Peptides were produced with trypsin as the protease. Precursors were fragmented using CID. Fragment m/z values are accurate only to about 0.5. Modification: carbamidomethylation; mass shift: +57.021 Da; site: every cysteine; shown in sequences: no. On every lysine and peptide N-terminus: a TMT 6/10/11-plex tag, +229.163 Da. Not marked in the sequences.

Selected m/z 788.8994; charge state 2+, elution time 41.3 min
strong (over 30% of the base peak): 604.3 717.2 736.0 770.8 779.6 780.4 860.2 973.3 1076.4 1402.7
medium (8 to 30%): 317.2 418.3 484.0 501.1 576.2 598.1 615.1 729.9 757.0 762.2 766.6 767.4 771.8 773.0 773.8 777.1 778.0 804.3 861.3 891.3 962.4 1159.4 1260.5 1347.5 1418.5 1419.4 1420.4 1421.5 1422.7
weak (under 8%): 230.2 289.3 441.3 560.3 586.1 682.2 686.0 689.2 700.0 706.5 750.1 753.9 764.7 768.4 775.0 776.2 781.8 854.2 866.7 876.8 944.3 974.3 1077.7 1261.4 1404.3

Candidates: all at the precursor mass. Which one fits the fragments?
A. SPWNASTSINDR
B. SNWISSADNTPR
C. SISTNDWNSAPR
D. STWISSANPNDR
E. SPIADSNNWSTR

Best fit: D
The b and y ion matches total 5 for A, 4 for B, 4 for C, 17 for D and 5 for E.

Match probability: 99%
Fragment assignments: 501.1 -> y4; 615.1 -> y5 +N; 686.0 -> y6 +A; 860.2 -> y8 +SS; 973.3 -> y9 +I; 1159.4 -> y10 +W; 1260.5 -> y11 +T; 317.2 -> b1 +S; 418.3 -> b2 +T; 604.3 -> b3 +W; 717.2 -> b4 +I; 804.3 -> b5 +S; 891.3 -> b6 +S; 962.4 -> b7 +A; 1076.4 -> b8 +N; 1402.7 -> b11 +PND; 484.0 -> y4-NH3; 598.1 -> y5-NH3; 586.1 -> b3-H2O; 944.3 -> b7-H2O; 576.2 -> a3; 689.2 -> a4; 776.2 -> a5; 779.6 -> precursor-H2O++; 861.3 -> y8 isotope; 974.3 -> y9 isotope; 1261.4 -> y11 isotope